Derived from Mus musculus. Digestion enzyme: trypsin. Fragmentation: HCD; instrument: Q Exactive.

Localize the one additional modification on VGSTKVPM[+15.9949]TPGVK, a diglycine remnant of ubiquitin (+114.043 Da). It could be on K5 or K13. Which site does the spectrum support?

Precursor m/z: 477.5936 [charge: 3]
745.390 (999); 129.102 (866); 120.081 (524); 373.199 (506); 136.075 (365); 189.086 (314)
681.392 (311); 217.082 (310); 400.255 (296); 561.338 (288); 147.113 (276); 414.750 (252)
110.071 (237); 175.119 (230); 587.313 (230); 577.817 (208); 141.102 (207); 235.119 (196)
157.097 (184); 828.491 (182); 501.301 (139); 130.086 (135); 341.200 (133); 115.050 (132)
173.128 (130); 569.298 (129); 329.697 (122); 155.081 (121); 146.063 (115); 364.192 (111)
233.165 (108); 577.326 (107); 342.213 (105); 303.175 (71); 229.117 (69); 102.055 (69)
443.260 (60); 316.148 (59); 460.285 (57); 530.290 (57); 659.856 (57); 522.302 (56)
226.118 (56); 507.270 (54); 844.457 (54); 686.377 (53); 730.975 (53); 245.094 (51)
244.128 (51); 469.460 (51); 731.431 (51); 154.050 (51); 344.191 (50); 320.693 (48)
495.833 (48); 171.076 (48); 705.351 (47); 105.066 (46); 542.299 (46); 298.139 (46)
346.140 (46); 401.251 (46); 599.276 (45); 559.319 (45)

Site = K5; peptide = VGSTK[+114.0429]VPM[+15.9949]TPGVK. ion(s): y7^2+ at 373.199, y4 at 400.255 and y7 at 745.390 | fits: K5 | does not fit: K13.

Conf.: confident
Peak assignments: 129.10 = a2 | 130.09 = y1-NH3 | 147.11 = y1 | 155.08 = internal-PG | 157.10 = b2 | 171.08 = internal-ST-H2O | 189.09 = internal-ST | 226.12 = b3-H2O | 244.13 = b3 | 245.09 = internal-PM[+15.9949] | 341.20 = y7-CH4SO^2+ | 342.21 = internal-K[+114.0429]V | 344.19 = internal-TK[+114.0429] | 346.14 = internal-PM[+15.9949]T | 364.19 = y7-H2O^2+ | 373.20 = y7^2+ | 400.26 = y4 | 443.26 = internal-TK[+114.0429]V | 501.30 = y5 | 530.29 = internal-STK[+114.0429]V | 559.32 = a5 | 569.30 = b5-H2O | 587.31 = b5 | 681.39 = y7-CH4SO | 686.38 = b6 | 745.39 = y7 | 844.46 = y8